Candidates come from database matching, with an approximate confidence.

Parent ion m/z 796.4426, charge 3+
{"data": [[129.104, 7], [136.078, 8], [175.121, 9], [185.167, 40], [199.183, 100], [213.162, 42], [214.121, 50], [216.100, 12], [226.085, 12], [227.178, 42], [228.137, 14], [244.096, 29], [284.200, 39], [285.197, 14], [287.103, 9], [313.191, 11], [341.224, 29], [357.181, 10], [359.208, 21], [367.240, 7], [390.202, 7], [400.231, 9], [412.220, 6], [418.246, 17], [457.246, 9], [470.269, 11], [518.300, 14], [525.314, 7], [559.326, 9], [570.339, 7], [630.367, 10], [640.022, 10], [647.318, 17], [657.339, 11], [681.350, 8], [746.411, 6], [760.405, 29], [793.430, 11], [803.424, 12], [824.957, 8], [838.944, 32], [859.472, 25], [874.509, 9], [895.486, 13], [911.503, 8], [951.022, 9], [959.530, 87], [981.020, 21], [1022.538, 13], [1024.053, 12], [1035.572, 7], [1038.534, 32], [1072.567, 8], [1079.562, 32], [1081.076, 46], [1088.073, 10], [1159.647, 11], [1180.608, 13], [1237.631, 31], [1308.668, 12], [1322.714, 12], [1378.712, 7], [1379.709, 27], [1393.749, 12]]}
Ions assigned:
mz,ion
129.10,y(1)-H2O+
136.08,Imm-Y
199.18,a(2)+
214.12,internal AAA
227.18,b(2)+
341.22,b(3)+
357.18,internal INE
390.20,y(3)+
470.27,b(4)+
518.30,y(4)+
525.31,internal PTAAAL
746.41,y(6)+
824.96,y(15)++
874.51,y(7)+
951.02,y(18)-NH3++
959.53,y(18)++
1024.05,y(19)++
1072.57,y(20)-NH3++
1081.08,y(20)++
1159.65,y(10)+
1322.71,y(11)+
1393.75,y(12)+
ID: IINEPTAAALAYGLDKLDKNEK (0.99)
Calculated monoisotopic mass: 2386.2744 Da; Error: +13.2 ppm; Explained intensity: 42%; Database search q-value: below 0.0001; Residues whose order the peaks leave open: P5-A7, A8-L10, G13-D15, L17-D18, N20-K22
Probably co-isolated: IVAAGTGYVLNDGSVR, charge 2, m/z 796.43; its peaks: y(1)+ 175.12, b(2)+ 213.16, b(3)+ 284.20, y(4)+ 418.25, y(6)+ 647.32, y(7)+ 760.41, y(8)+ 859.47, y(9)+ 1022.54, y(10)+ 1079.56, y(11)+ 1180.61, y(12)+ 1237.63, y(13)+ 1308.67, y(14)+ 1379.71

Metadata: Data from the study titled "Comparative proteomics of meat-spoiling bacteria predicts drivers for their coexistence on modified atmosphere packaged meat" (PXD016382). The sample: material: bacterial cells; medium: meat simulation medium; time: exponential growth phase. Protein digestion was performed with trypsin. Mass spectrometer Q Exactive HF-X, fragmentation HCD.